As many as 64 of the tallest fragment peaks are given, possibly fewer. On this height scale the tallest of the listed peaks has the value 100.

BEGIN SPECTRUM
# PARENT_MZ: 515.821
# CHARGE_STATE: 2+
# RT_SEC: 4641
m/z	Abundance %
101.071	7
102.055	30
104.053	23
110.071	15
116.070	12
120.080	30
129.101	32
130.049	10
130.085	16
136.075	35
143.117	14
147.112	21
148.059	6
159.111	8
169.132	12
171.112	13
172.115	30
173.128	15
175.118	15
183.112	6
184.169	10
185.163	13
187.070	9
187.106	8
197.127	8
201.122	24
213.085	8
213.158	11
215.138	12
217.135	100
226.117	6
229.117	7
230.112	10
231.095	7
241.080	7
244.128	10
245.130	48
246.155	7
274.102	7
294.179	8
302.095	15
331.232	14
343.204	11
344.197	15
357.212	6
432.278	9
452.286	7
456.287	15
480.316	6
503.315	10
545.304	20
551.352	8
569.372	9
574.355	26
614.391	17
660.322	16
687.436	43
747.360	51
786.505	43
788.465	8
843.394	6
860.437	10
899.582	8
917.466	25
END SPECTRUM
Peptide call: MLVLAATLAK, very high
Mods: none | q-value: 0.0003 | Protein: Carbon monoxide dehydrogenase (cooS1_2, A0ABZ0UG46) | Precursor neutral mass: 1029.627 Da | Order not shown by the fragments: L8-A9
Peak identities: {"y1+": 147.112, "y3+": 331.232, "y4+": 432.278, "y5+": 503.315, "y6+": 574.355, "y7+": 687.436, "y8+": 786.505, "y9+": 899.582, "b2+": 245.130, "b3+": 344.197, "y1-H2O+": 129.101, "y1-NH3+": 130.085, "y2-NH3+": 201.122, "a2+": 217.135, "int AAT-H2O": 226.117, "int AAT": 244.128, "int LAAT": 357.212, "immonium M": 104.053}

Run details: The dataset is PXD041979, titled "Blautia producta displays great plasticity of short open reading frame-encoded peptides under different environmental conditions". Species of origin: Blautia producta ATCC 27340 = DSM 2950. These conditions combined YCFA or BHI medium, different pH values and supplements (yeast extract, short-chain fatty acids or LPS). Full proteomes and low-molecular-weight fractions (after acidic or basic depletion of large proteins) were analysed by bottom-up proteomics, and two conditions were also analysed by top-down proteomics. Sample details: strain: DSM 2950; genome: CP039126; material: cells; time: exponential phase; medium: YCFA; extract: low-molecular-weight fraction, basic depletion (ACN/TEAB). Proteolysis was carried out with trypsin. The data were collected using HCD fragmentation.